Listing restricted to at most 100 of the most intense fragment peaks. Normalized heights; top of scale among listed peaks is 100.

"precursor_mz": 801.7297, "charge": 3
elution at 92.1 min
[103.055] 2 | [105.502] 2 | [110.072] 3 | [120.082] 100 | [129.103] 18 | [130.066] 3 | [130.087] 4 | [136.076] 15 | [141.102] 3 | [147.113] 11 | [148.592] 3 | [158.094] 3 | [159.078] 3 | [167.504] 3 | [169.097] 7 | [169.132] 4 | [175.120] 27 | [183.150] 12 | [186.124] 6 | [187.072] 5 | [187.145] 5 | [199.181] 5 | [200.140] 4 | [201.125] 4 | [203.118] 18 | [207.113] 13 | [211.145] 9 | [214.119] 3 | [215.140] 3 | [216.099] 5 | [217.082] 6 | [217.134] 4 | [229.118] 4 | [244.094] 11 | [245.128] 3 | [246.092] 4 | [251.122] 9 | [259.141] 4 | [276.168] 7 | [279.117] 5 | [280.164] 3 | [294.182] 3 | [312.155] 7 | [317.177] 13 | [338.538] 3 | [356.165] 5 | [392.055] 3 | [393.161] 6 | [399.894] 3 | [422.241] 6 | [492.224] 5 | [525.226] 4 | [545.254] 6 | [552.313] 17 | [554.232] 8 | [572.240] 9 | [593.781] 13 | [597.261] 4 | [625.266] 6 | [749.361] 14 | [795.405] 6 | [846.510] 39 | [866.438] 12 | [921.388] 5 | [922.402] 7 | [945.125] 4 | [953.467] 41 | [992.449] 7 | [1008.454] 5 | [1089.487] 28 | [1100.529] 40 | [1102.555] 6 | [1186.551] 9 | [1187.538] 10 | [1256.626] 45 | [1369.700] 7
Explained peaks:
| m/z | ion |
|---|---|
| 120.082 | F immonium |
| 136.076 | Y immonium |
| 158.094 | y1-NH3 |
| 159.078 | int. SA |
| 175.120 | y1 |
| 186.124 | y3-H2O^2 |
| 187.072 | int. EG |
| 187.145 | int. LT-CO |
| 201.125 | int. VE-CO |
| 214.119 | int. NV |
| 215.140 | int. LT |
| 216.099 | int. EN-CO |
| 229.118 | int. VE |
| 244.094 | int. EN |
| 246.092 | int. MN |
| 251.122 | a2 |
| 259.141 | y2-NH3 |
| 276.168 | y2 |
| 279.117 | b2 |
| 393.161 | b3 |
| 492.224 | b4 |
| 552.313 | y4 |
| 795.405 | y6 |
| 866.438 | y7 |
| 921.388 | b8 |
| 953.467 | y8 |
| 1100.529 | y9 |
| 1186.551 | b11-H2O |
| 1187.538 | b11-NH3 |
| 1256.626 | y11 |
| 1369.700 | y12 |
Candidate sequences:
1. FMNVEGENLIGVFSANEYLTR - 0.99
Modifications: none
Theoretical neutral mass: 2402.1576 Da
Mass error: +4.0 ppm
Bonds covered: 13 of 20
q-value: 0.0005
Observed mass: 2402.167 Da

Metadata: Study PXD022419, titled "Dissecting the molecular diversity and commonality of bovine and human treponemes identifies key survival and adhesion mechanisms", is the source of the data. Recorded for this sample: organism: Treponema sp. T19; material: cell pellet. Proteolysis was carried out with trypsin. These spectra were measured on Q Exactive.